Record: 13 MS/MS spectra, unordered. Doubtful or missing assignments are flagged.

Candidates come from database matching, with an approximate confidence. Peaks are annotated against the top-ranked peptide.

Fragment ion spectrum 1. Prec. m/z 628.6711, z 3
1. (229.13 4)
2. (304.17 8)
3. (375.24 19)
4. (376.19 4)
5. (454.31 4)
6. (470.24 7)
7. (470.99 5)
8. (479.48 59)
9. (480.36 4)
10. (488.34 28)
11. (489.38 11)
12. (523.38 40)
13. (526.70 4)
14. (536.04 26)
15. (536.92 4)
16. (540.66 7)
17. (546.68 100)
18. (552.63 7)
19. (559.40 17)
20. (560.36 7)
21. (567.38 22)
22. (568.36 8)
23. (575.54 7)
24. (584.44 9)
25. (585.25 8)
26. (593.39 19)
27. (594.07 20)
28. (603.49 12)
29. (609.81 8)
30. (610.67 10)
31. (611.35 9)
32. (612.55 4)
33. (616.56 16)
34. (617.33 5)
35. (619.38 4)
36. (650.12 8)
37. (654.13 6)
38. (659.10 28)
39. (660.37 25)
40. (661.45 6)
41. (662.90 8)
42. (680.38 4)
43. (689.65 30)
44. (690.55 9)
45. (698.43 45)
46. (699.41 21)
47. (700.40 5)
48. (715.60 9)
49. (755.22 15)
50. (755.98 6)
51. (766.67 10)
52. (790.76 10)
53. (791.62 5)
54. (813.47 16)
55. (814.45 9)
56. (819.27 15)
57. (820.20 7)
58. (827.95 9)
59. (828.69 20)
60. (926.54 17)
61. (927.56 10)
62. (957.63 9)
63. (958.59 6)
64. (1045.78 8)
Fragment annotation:
229.13 → b2+
304.17 → y2+
375.24 → y3+
376.19 → y3+ isotope
454.31 → b4+
479.48 → y9++
488.34 → y4+
489.38 → y4+ isotope
536.04 → y10++
546.68 → b10-H2O++
559.40 → y5+
560.36 → y5+ isotope
567.38 → b5+
568.36 → b5+ isotope
584.44 → y11-H2O++
593.39 → y11++
603.49 → b11-H2O++
659.10 → y12++
660.37 → y6+
661.45 → y6+ isotope
662.90 → b12++
680.38 → b6-H2O+
689.65 → b13-H2O++
698.43 → b6+ or b13++
715.60 → y13++
755.22 → b14++
790.76 → b15++
813.47 → b7+
814.45 → b7+ isotope
827.95 → y15++
926.54 → b8+
927.56 → b8+ isotope
957.63 → y9+
958.59 → y9+ isotope
Putative IDs:
1. LDPQLMDLPSLTALAER isolated at M+1 (99%)

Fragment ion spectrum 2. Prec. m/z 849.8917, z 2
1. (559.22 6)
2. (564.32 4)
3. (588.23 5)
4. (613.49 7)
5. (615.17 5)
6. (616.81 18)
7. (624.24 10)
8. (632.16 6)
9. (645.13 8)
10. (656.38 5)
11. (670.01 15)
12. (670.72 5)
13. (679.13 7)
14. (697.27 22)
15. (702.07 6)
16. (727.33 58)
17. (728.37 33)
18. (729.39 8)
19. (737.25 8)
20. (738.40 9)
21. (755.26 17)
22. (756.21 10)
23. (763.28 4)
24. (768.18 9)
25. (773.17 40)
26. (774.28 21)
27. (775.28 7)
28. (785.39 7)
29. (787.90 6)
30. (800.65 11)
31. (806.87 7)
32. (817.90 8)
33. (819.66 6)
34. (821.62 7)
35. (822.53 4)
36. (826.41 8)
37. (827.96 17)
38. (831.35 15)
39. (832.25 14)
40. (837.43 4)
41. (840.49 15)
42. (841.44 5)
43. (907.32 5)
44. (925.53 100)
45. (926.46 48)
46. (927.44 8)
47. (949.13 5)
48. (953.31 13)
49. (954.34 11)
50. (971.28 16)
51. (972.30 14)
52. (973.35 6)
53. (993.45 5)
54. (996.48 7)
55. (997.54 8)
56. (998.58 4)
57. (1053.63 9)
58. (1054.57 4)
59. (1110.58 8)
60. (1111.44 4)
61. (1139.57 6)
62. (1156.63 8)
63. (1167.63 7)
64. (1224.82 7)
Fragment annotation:
559.22 → y5+
588.23 → b7+
645.13 → b8+
670.01 → y16++
702.07 → b9+
727.33 → y7+
728.37 → y7+ isotope
755.26 → b10-H2O+
756.21 → b10-H2O+ isotope
773.17 → b10+
774.28 → b10+ isotope
840.49 → parent-H2O++
925.53 → y9+
926.46 → y9+ isotope
953.31 → b12-H2O+
971.28 → b12+
996.48 → y10+
1053.63 → y11+
1054.57 → y11+ isotope
1110.58 → y12+
1139.57 → b14+
1167.63 → y13+
Putative IDs:
1. DEDGGGGGGAPTPAGQQVK isolated at M+1 (99%)

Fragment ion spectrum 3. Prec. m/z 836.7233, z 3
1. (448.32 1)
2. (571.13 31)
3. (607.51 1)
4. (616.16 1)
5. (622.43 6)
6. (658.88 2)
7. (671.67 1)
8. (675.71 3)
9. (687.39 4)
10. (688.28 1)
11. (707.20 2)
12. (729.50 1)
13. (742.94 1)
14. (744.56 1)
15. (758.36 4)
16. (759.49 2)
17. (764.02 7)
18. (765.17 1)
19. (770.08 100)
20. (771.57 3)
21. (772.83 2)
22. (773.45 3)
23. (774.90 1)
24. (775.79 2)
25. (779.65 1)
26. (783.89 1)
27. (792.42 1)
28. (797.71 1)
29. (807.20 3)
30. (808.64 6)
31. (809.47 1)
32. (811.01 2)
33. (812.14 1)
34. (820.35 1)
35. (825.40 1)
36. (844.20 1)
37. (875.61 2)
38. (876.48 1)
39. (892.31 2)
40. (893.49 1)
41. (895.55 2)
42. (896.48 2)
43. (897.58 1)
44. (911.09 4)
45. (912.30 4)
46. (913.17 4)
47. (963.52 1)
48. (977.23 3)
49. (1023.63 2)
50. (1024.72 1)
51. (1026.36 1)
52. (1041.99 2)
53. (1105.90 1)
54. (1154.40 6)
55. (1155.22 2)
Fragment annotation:
758.36 → y9+
759.49 → y9+ isotope
770.08 → y27+++
771.57 → b18++
808.64 → y20++
875.61 → b20++
895.55 → y10+
896.48 → y10+ isotope
911.09 → b21++
977.23 → y23++
1154.40 → y27++
Putative IDs:
1. AEPGAEEHAAGGGHAAAGAHAGAGNAAAR isolated at M+1 (98%)

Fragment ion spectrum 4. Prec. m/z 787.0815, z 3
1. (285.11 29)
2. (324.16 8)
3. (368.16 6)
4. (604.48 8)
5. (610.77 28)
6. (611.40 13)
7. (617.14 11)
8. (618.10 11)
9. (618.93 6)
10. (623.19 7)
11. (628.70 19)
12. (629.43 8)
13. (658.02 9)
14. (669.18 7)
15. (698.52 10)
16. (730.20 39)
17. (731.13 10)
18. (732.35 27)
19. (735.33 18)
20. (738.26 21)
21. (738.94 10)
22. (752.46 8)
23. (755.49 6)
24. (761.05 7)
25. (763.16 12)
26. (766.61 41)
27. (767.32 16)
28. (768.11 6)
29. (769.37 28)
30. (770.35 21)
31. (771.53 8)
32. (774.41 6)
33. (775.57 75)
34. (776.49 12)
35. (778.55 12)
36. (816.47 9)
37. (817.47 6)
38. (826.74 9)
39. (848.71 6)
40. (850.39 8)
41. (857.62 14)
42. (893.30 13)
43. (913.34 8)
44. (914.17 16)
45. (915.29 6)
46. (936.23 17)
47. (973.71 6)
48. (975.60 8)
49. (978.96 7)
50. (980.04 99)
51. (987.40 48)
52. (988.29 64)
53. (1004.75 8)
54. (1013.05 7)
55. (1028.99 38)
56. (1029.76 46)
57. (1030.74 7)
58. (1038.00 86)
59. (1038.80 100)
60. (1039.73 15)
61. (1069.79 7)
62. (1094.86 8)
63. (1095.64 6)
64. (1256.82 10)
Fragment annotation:
285.11 → b2+
324.16 → b5++
368.16 → b3-H2O+
628.70 → y11++
763.16 → b13-H2O++
775.57 → b6+
776.49 → b6+ isotope
816.47 → y7+
817.47 → y7+ isotope
987.40 → y17++
1038.00 → y18++
Putative IDs:
1. FHTFLEQSLPVKDHYLAQGK isolated at M+1 (35%)
2. FHTFLEQSLPVKDHYLAQ[+0.9840]GK (5%)
The 1 Da shift has two readings: isotope or deamidation.

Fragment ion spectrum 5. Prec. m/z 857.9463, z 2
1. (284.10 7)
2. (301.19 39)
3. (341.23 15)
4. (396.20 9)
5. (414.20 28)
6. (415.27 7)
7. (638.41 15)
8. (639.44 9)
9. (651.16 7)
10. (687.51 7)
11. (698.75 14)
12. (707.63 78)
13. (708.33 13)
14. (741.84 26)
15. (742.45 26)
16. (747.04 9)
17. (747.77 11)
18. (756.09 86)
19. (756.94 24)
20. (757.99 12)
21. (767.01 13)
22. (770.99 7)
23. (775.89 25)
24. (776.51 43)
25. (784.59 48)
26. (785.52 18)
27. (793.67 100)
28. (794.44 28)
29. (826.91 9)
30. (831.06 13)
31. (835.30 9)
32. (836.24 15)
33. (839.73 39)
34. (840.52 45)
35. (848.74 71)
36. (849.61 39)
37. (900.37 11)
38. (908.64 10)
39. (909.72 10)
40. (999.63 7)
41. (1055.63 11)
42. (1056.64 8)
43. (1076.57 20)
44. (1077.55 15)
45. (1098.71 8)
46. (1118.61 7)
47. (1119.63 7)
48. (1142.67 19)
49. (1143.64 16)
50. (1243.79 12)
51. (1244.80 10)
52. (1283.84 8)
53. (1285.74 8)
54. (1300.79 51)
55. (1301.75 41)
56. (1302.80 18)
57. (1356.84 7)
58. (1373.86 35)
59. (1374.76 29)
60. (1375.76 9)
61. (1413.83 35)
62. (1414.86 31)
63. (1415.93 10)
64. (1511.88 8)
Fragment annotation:
284.10 → b2-NH3+
301.19 → b2+
341.23 → y3+
396.20 → b3-H2O+
414.20 → b3+
415.27 → b3+ isotope
638.41 → y6+
651.16 → y12++
687.51 → b12++
707.63 → y13++
756.09 → b13++
767.01 → y14-H2O++
784.59 → b14++
848.74 → parent-H2O++
908.64 → y8+
1055.63 → y9+
1056.64 → y9+ isotope
1076.57 → b9+
1077.55 → b9+ isotope
1142.67 → y10+
1143.64 → y10+ isotope
1243.79 → y11+
1244.80 → y11+ isotope
1300.79 → y12+
1301.75 → y12+ isotope
1356.84 → b12-NH3+
1373.86 → b12+
1374.76 → b12+ isotope
1413.83 → y13+
1414.86 → y13+ isotope
Putative IDs:
1. YHLGTSFNRPTVHGK isolated at M+1 (99%)

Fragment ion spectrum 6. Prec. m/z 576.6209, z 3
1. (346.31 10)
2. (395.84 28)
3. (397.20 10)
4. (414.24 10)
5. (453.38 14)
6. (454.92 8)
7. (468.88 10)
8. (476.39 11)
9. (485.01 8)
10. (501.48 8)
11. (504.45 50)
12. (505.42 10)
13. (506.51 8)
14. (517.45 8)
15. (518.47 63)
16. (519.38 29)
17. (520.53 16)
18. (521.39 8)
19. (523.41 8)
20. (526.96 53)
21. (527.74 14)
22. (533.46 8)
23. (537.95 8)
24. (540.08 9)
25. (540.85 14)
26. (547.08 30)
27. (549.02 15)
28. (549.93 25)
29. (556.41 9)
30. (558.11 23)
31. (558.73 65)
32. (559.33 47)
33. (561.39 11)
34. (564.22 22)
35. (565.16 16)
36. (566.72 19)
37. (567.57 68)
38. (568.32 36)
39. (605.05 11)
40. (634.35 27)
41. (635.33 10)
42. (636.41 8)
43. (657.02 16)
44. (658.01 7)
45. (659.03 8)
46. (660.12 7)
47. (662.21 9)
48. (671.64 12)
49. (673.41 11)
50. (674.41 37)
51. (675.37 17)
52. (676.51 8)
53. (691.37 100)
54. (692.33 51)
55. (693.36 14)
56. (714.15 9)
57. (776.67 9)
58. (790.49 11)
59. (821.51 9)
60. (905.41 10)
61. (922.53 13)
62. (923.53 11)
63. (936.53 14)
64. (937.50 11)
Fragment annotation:
395.84 → y7++
414.24 → b4+
453.38 → y8++
468.88 → b8++
518.47 → b9++
526.96 → y9++
537.95 → b10-H2O++
547.08 → b10++
561.39 → b5+
634.35 → y5+
635.33 → y5+ isotope
657.02 → y11++
674.41 → b6+
675.37 → b6+ isotope
691.37 → y6+
692.33 → y6+ isotope
776.67 → b14++
790.49 → y7+
821.51 → b7+
905.41 → y8+
936.53 → b8+
937.50 → b8+ isotope
Putative IDs:
1. GKDIFIFDVGDDTQR isolated at M+2 (99%)

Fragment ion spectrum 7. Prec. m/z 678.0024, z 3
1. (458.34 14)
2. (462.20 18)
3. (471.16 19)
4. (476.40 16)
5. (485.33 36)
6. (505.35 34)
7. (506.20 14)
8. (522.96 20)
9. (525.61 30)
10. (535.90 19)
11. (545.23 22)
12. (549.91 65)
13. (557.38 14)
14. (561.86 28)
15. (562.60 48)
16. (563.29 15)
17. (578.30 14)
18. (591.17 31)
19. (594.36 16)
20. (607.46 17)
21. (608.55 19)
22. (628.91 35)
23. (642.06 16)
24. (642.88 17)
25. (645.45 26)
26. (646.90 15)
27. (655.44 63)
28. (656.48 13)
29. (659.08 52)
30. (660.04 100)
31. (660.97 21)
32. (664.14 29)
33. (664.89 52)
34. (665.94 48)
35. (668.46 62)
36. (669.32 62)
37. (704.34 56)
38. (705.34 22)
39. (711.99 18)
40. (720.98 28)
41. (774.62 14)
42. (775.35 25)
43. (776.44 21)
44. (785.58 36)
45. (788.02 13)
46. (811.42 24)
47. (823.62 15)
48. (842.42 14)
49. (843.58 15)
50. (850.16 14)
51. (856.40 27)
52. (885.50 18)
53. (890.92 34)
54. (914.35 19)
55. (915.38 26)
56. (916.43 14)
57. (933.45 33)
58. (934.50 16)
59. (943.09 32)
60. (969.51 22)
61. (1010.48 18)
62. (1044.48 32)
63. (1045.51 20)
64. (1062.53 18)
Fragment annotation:
462.20 → y4+
485.33 → b10++
549.91 → b11++
557.38 → b6+
578.30 → b12++
591.17 → y5+
628.91 → b13++
704.34 → y6+
705.34 → y6+ isotope
720.98 → b15++
775.35 → y7+
785.58 → b16++
850.16 → b17++ or y17-H2O++
856.40 → b9+
885.50 → b18++
933.45 → y9+
934.50 → y9+ isotope
943.09 → b19++
969.51 → b10+
1062.53 → y10+
Putative IDs:
1. KGEGQGEIGIEGTAIEEADK isolated at M+1 (99%)

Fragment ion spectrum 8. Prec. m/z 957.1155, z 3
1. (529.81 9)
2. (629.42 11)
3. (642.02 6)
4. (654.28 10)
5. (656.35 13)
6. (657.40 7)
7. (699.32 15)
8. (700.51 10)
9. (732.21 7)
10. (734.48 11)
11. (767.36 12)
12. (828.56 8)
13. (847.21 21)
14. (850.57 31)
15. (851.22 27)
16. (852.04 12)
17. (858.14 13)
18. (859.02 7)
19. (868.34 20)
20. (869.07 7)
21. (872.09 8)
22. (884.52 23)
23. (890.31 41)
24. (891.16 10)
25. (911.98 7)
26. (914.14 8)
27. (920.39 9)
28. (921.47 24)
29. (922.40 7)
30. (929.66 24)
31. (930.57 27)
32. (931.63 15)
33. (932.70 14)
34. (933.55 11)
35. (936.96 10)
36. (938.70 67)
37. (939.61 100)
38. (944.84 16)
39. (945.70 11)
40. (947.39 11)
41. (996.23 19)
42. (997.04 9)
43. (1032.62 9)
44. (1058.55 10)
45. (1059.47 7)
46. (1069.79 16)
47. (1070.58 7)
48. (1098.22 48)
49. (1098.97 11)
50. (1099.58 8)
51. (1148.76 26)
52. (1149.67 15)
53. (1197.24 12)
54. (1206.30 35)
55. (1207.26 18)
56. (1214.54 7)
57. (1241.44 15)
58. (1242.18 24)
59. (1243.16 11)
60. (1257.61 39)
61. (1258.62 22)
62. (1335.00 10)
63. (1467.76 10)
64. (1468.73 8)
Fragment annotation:
529.81 → y9++
656.35 → b6-H2O+
657.40 → b6-H2O+ isotope
858.14 → y15++
890.31 → y23+++
996.23 → y17++
1058.55 → y9+
1059.47 → y9+ isotope
1069.79 → y18++ or b19++
1098.22 → y19++
1148.76 → y20++
1206.30 → y21++
1241.44 → y22++
1335.00 → y23++
Putative IDs:
1. AEWADTGFEM[+15.9949]PAFVELPDDELDVKK isolated at M+1 (90%)

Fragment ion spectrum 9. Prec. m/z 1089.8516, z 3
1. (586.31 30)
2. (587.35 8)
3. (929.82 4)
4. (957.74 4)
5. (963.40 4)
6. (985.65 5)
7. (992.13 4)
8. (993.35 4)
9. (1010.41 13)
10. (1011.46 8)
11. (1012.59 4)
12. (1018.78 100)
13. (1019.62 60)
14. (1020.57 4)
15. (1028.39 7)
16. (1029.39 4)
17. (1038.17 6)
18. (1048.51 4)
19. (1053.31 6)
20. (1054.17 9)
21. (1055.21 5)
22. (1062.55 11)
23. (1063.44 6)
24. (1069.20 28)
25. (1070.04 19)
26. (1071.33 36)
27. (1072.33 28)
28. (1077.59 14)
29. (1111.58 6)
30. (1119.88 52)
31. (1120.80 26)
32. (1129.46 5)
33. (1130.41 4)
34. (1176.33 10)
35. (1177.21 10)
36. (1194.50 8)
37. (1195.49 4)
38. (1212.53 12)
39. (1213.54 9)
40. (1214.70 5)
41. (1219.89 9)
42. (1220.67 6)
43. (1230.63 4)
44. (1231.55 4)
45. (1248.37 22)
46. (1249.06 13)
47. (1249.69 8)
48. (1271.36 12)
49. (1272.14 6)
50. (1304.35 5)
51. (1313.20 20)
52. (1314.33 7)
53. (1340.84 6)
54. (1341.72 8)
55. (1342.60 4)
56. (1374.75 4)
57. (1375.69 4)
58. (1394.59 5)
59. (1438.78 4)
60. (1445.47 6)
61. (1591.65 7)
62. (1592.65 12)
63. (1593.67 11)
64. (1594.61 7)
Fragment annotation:
1010.41 → b9-H2O+
1011.46 → b9-H2O+ isotope
1018.78 → y17++
1028.39 → b9+
1029.39 → b9+ isotope
1069.20 → y18++
1119.88 → y19++
1129.46 → b10+
1130.41 → b10+ isotope
1176.33 → y20++
1212.53 → b11-H2O+
1213.54 → b11-H2O+ isotope
1219.89 → y21++
1230.63 → b11+
1231.55 → b11+ isotope
1248.37 → y22++
Putative IDs:
1. DYVTYEGSLTTPPC[+57.0215]SEGLLWHVMTQPQR isolated at M+2 (75%)
2. DYVTYEGSLTTPPC[+57.0215]SEGLLWHVMTQ[+0.9840]PQR isolated at M+1 (5%)
3. DYVTYEGSLTTPPC[+57.0215]SEGLLWHVMTQPQ[+0.9840]R isolated at M+1 (5%)
The 1 Da shift has two readings: isotope or deamidation.

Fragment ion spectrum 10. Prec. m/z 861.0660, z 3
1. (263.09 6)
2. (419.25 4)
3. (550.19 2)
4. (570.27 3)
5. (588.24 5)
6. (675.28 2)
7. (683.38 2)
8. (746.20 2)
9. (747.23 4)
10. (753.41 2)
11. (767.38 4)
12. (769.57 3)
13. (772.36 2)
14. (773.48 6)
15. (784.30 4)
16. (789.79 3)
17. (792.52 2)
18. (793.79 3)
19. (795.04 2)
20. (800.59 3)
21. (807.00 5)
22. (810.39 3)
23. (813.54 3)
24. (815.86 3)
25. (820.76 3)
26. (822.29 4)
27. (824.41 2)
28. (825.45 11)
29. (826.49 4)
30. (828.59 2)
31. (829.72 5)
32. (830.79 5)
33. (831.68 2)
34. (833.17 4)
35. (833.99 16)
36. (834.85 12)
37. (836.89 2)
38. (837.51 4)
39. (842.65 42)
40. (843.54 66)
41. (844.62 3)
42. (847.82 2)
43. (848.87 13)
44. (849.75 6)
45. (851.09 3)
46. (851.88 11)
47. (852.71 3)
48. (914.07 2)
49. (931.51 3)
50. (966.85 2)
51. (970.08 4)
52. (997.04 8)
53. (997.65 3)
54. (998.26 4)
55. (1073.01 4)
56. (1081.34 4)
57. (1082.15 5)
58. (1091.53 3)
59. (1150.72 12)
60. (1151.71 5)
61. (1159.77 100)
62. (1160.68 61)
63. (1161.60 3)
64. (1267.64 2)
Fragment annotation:
263.09 → y2+
419.25 → y3+
550.19 → y4+
570.27 → b6-H2O+
588.24 → b6+
997.04 → y19++
1150.72 → b23-H2O++
1159.77 → b23++
Putative IDs:
1. SGWGTVPAAC[+57.0215]GSADAVGVQC[+57.0215]VMRPF isolated at M+1 (40%)

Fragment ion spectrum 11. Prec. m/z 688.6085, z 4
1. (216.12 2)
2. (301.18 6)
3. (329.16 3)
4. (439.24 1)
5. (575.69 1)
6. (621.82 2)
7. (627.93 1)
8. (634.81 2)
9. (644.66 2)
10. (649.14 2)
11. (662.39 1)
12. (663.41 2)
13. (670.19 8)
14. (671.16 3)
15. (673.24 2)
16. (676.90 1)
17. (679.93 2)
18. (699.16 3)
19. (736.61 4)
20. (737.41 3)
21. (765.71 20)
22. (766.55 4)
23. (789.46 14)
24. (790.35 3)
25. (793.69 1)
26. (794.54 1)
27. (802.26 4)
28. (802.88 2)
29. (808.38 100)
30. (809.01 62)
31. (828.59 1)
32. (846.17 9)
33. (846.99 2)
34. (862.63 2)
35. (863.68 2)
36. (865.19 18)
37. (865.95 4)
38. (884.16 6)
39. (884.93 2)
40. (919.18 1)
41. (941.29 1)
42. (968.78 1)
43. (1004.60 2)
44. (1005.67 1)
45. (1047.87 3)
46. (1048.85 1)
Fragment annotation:
216.12 → b3+
301.18 → a4+
329.16 → b4+
765.71 → y20+++
789.46 → y21+++
808.38 → y22+++
846.17 → y23+++
862.63 → y14++
865.19 → y24+++
Putative IDs:
1. TGGIGASLSAVIHESLFNELDHEVVR isolated at M+1 (85%)

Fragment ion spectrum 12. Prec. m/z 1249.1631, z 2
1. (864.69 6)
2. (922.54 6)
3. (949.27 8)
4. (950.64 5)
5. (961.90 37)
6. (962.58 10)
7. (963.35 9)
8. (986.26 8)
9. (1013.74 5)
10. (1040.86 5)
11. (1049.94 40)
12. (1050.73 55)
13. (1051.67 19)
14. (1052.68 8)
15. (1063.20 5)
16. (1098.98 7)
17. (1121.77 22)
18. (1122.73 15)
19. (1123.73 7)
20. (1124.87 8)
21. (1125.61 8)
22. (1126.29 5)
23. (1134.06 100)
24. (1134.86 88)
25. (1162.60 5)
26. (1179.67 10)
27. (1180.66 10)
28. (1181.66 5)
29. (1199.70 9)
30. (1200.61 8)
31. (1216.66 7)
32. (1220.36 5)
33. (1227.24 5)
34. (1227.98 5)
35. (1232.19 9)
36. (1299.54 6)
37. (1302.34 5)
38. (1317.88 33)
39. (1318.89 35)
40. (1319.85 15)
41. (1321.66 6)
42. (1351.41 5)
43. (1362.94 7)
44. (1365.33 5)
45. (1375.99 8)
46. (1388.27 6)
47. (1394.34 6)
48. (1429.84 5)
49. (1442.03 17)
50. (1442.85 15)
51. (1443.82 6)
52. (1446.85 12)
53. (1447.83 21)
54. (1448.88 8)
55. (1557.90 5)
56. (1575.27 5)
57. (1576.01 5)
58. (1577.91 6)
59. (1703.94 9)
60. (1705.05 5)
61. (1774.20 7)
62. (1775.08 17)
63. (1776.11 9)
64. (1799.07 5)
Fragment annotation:
922.54 → b9+
1049.94 → y21++
1050.73 → y11+
1121.77 → y12+
1122.73 → y12+ isotope
1134.06 → y23++
1162.60 → b11-H2O+
1180.66 → b11+
1181.66 → b11+ isotope
1317.88 → y14+
1446.85 → y15+
1447.83 → b14+
1448.88 → b14+ isotope
1557.90 → y16-H2O+
1576.01 → y16+
1703.94 → y17+
1705.05 → y17+ isotope
1775.08 → y18+
1776.11 → y18+ isotope
Putative IDs:
1. TEPAPQVAQQ[+0.9840]EPVAPSRPAAVAPGK (75%)
2. TEPAPQVAQ[+0.9840]QEPVAPSRPAAVAPGK (10%)

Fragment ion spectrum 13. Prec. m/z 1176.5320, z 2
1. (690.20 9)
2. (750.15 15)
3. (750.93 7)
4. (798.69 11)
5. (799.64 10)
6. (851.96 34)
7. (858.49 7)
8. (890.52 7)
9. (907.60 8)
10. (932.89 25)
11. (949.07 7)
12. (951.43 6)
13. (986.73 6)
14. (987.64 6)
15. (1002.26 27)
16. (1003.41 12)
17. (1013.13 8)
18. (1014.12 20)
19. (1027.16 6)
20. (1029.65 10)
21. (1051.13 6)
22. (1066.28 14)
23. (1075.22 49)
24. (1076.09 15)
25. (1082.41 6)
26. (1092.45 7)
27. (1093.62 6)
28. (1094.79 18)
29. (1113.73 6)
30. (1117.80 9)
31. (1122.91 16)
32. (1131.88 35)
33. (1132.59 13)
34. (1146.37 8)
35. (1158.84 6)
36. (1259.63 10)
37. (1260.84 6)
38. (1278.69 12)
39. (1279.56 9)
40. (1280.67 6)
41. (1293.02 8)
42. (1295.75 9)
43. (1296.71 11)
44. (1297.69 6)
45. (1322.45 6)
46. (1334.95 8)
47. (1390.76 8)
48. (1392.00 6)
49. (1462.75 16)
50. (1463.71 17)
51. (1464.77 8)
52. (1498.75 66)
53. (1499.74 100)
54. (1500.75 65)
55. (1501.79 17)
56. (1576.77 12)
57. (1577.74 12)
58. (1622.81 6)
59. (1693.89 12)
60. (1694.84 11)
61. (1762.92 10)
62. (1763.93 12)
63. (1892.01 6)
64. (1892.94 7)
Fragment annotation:
890.52 → y8+
1029.65 → b11+
1075.22 → b21++
1092.45 → y10+
1093.62 → y10+ isotope
1131.88 → b22++
1259.63 → b13+
1322.45 → y12+
1390.76 → b14+
1576.77 → b16+
1577.74 → b16+ isotope
1622.81 → y15+
1693.89 → y16+
1694.84 → y16+ isotope
1762.92 → b18+
1763.93 → b18+ isotope
1892.01 → b19+
1892.94 → b19+ isotope
Putative IDs:
1. VAEATADAGKDTEMADADEKEIA isolated at M+1 (99%)

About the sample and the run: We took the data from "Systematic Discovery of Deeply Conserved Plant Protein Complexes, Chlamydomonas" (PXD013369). Sample species: Chlamydomonas reinhardtii. Peptides were produced with trypsin as the protease. Low-resolution MS/MS; allow 0.5 m/z on fragment masses.